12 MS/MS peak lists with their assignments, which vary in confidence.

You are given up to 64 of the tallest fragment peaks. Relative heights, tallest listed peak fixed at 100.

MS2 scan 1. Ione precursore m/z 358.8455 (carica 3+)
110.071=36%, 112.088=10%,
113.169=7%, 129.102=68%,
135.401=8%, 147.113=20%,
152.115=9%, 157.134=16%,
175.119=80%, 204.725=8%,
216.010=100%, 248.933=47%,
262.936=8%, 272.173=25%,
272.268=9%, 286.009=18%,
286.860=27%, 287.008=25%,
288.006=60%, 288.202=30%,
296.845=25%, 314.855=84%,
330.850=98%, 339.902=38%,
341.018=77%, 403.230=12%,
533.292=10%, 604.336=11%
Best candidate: unidentified
Observed mass: 1073.515 Da

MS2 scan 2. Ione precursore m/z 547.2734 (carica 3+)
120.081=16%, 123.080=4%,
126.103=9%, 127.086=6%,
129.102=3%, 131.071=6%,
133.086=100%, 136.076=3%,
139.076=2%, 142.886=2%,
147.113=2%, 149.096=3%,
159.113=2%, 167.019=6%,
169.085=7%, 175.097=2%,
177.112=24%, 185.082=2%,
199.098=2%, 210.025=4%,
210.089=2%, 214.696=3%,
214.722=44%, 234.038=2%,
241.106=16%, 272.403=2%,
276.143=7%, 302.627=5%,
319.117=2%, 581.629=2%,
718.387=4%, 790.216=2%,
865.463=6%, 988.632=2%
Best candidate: none found
Observed mass: 1638.798 Da

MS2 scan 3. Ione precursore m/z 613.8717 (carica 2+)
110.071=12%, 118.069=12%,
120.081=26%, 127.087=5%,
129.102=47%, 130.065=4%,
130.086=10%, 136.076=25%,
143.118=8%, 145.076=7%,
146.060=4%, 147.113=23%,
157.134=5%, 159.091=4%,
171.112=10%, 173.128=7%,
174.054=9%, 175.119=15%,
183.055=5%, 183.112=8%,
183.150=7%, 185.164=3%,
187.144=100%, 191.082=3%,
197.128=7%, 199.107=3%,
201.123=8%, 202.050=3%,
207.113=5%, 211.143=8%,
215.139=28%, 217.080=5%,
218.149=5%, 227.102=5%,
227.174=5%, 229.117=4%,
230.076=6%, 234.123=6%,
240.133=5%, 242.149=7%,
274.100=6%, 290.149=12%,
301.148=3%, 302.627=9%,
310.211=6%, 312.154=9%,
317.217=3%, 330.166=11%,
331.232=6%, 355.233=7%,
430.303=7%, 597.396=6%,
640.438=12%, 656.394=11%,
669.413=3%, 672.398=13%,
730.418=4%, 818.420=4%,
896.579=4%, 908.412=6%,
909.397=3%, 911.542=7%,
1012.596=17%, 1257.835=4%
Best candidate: TLTGDVPLVIAK - 0.98
Mods: none | Theoretical neutral mass: 1225.7282 Da | Precursor error: +0.5 ppm | Observed mass: 1225.729 Da
Ions assigned: 147.113 y1 +K, 218.149 y2 +A, 331.232 y3 +I, 430.303 y4 +V, 640.438 y6 +PL, 911.542 y9 +GDV, 1012.596 y10 +T, 215.139 b2 +TL, 129.102 y1-H2O, 130.086 y1-NH3, 201.123 y2-NH3, 197.128 b2-H2O, 187.144 a2, 274.100 TGD internal, 310.211 VPL internal, 312.154 DVP internal

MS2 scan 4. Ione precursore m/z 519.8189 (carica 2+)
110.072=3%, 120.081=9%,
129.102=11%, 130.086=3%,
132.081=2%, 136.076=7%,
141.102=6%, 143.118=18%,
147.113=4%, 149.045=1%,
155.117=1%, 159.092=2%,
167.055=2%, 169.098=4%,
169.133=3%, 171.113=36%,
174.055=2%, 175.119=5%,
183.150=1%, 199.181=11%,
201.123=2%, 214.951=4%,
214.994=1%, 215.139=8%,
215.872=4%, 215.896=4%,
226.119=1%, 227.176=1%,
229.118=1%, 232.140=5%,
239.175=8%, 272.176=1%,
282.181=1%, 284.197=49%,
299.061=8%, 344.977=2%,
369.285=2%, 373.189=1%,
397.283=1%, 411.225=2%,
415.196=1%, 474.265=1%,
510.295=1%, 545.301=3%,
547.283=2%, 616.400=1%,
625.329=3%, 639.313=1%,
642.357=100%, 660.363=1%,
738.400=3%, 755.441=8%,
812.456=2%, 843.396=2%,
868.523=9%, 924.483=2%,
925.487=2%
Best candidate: AVLIPALEGR - 0.98
Mods: none | Theoretical neutral mass: 1037.6233 Da | Precursor error: -0.1 ppm | Observed mass: 1037.623 Da
Ions assigned: 175.119 y1 +R, 232.140 y2 +G, 474.265 y4 +LE, 545.301 y5 +A, 642.357 y6 +P, 755.441 y7 +I, 868.523 y8 +L, 171.113 b2 +AV, 284.197 b3 +L, 397.283 b4 +I, 625.329 y6-NH3, 143.118 a2, 369.285 a4, 141.102 PA-CO internal, 169.098 PA internal, 199.181 LI-CO internal, 227.176 LI internal, 282.181 IPA internal, 411.225 PALE internal

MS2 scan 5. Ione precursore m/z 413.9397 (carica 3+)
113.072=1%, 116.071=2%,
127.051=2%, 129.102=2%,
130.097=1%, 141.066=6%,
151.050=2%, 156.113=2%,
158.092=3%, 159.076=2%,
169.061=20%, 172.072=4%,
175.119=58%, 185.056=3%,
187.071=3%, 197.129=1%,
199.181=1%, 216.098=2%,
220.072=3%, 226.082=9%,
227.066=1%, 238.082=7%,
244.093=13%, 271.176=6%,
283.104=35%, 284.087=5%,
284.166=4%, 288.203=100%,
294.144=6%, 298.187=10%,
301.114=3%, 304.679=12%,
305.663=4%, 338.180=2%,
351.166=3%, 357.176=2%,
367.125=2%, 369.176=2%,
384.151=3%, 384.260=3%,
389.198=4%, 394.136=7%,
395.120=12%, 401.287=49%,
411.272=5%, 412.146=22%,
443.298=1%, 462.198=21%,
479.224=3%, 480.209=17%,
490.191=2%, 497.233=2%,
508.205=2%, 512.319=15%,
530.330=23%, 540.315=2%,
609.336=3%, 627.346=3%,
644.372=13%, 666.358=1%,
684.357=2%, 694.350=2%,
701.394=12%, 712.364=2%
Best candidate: none found
Observed mass: 1238.797 Da

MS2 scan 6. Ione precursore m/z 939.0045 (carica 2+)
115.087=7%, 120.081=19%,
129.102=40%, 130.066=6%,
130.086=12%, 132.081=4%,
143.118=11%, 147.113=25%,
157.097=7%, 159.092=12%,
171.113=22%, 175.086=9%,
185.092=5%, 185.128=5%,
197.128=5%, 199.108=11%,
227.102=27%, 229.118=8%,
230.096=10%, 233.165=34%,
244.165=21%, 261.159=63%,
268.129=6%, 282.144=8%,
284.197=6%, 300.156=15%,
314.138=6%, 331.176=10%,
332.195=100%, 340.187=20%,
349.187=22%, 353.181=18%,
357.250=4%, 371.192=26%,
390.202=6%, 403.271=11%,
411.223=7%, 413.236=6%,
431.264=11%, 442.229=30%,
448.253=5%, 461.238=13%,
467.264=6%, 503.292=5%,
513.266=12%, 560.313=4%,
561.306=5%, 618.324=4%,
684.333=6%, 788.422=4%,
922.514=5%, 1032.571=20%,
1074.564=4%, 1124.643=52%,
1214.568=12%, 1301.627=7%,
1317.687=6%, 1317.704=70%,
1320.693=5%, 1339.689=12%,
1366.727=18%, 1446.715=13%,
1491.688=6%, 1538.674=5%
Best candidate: FLAVEPSTPYNTTVLPK - 0.95
Mods: none | Theoretical neutral mass: 1875.9982 Da | Precursor error: -2.0 ppm | Observed mass: 1875.994 Da
Ions assigned: 147.113 y1 +K, 244.165 y2 +P, 357.250 y3 +L, 1032.571 y9, 1317.704 y12 +PST, 261.159 b2 +FL, 332.195 b3 +A, 431.264 b4 +V, 560.313 b5 +E, 129.102 y1-H2O, 130.086 y1-NH3, 233.165 a2, 403.271 a4, 282.144 AVE-H2O internal, 284.197 LAV internal, 300.156 AVE internal, 413.236 LAVE internal, 120.081 immonium F

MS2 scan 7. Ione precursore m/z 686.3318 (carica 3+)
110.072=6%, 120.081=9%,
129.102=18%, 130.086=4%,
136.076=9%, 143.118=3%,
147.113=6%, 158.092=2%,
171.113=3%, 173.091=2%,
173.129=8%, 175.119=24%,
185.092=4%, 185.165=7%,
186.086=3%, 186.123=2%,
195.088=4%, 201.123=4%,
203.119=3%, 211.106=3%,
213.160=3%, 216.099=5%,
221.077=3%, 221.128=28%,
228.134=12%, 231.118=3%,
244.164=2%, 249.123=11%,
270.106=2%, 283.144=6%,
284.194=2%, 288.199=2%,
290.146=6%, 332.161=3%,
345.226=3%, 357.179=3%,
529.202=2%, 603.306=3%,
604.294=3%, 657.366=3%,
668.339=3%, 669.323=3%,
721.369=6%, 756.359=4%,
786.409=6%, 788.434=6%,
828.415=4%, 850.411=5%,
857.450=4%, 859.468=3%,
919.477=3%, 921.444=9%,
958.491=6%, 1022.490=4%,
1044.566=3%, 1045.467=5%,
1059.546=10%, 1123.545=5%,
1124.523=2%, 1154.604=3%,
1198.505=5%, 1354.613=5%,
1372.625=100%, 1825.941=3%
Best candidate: NTFMVRTYEARHM(+15.99)WAK - 0.30 or NTFM(+15.99)VRTYEARHMWAK - 0.10
Observed mass: 2055.974 Da
Ions assigned (first sequence): 147.113 y1 +K, 604.294 y9++, 921.444 y14++, 216.099 b2 +NT, 850.411 b7, 129.102 y1-H2O, 130.086 y1-NH3, 201.123 y2-NH3, 1124.523 b9-H2O, 110.072 immonium H, 120.081 immonium F, 136.076 immonium Y

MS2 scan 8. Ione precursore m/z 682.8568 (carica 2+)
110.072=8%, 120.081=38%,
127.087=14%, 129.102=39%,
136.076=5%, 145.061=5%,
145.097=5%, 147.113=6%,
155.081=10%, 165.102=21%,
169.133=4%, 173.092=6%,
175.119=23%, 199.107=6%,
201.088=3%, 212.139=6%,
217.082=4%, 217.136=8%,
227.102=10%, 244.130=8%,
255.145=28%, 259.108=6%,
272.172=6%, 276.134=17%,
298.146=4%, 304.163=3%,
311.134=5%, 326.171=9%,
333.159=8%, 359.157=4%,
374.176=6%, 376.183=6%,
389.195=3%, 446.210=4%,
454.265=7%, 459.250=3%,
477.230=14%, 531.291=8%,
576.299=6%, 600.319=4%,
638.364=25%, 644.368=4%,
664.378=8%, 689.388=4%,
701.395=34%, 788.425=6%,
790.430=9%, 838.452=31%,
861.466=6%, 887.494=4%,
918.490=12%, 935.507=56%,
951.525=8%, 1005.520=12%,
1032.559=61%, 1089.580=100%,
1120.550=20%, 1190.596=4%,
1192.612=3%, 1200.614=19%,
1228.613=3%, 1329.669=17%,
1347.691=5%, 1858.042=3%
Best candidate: none found
Observed mass: 1363.699 Da

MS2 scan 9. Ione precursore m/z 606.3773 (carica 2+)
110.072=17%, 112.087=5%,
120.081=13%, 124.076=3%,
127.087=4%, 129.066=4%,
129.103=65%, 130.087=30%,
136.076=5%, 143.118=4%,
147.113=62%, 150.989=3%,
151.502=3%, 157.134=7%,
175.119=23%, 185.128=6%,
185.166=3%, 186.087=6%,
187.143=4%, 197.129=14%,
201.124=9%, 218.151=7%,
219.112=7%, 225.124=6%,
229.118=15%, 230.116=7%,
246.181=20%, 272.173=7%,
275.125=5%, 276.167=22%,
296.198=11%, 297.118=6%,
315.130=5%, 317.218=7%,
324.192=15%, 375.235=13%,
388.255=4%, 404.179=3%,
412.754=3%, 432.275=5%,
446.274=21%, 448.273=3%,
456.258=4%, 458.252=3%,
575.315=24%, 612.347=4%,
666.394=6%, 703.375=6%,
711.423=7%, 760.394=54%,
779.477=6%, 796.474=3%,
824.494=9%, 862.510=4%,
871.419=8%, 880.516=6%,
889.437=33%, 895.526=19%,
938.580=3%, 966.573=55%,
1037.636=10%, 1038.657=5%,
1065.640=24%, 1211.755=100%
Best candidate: VGLRGEVLAAVK - 0.95
Mods: none | Theoretical neutral mass: 1210.7398 Da | Precursor error: +0.2 ppm | Observed mass: 1210.740 Da
Ions assigned: 147.113 y1 +K, 246.181 y2 +V, 317.218 y3 +A, 388.255 y4 +A, 612.347 b6, 824.494 b8 +VL, 412.754 b8++, 448.273 b9++ +A, 966.573 b10 +A, 1065.640 b11 +V, 130.087 y1-NH3, 129.103 a2, 938.580 a10, 1211.755 precursor, 456.258 LRGE internal, 112.087 immonium R-NH3

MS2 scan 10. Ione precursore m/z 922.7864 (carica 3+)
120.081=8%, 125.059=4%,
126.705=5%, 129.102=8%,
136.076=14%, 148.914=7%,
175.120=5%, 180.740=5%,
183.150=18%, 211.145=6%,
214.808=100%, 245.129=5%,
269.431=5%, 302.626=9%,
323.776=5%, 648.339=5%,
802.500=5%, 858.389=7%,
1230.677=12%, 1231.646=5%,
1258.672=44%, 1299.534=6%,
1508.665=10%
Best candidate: no reliable match
Observed mass: 2765.337 Da

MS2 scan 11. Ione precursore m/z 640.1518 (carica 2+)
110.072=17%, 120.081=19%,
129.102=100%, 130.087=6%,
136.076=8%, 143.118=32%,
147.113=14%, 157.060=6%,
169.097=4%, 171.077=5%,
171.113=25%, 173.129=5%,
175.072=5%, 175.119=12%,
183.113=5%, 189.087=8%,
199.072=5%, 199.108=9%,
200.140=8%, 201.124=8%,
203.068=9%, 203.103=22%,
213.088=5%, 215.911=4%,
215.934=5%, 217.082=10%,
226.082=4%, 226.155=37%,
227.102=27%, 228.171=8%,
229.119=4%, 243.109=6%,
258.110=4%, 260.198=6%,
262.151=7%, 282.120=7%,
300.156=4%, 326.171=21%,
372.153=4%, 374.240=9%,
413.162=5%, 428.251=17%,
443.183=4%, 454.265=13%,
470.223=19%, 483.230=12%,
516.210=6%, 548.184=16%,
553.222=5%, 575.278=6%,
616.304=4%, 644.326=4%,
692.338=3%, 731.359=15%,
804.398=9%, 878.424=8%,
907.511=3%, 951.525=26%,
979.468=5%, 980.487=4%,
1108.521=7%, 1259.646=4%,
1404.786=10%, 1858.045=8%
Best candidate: not identified
Observed mass: 1278.289 Da

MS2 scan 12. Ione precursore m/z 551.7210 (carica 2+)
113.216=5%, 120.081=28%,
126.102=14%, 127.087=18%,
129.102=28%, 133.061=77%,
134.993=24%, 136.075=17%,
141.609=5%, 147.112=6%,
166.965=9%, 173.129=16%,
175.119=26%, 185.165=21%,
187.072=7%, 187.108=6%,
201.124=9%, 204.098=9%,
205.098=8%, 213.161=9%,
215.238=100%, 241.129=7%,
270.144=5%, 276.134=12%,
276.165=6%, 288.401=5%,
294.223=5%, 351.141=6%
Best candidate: unassigned
Observed mass: 1101.427 Da

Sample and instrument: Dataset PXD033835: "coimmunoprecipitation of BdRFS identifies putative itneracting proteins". The analysed material came from Brachypodium distachyon. The study looks for proteins that interact with the Brachypodium distachyon Regulator of Stress and Flowering protein (BdRFS) in healthy leaf tissue. An N-terminally His-SUMO-tagged BdRFS, truncated by its first 45 residues to make it soluble, was used as bait for co-immunoprecipitation, and the eluted proteins were identified by LC-MS/MS. The sample was digested using trypsin. MS/MS acquired on Q Exactive HF. Charge deconvolution was applied to those fragments whose charge was readable.